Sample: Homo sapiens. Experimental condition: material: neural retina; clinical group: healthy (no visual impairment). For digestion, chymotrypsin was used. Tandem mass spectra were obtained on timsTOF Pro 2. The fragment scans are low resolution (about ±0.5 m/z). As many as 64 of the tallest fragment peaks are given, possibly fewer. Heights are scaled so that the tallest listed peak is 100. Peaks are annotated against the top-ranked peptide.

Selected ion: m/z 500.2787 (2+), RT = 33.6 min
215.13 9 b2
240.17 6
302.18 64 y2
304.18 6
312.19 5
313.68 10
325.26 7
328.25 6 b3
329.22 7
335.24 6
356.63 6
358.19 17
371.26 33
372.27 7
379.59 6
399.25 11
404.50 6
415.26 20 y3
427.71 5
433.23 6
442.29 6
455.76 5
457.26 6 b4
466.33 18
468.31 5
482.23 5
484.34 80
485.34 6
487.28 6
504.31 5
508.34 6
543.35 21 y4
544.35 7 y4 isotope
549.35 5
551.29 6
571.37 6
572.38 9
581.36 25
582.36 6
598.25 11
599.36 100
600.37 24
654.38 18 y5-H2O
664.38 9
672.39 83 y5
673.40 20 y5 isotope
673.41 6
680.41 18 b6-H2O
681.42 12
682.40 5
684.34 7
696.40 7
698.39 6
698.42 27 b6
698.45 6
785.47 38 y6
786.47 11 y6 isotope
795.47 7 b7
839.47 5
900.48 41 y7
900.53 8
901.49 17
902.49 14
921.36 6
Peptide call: VDIEKLPW (confident, 99%)
Modified residues: none
Elemental formula: C48H74N10O13
Mass error: -0.8 ppm
Intensity explained: 40%
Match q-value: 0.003
Order not shown by the fragments: none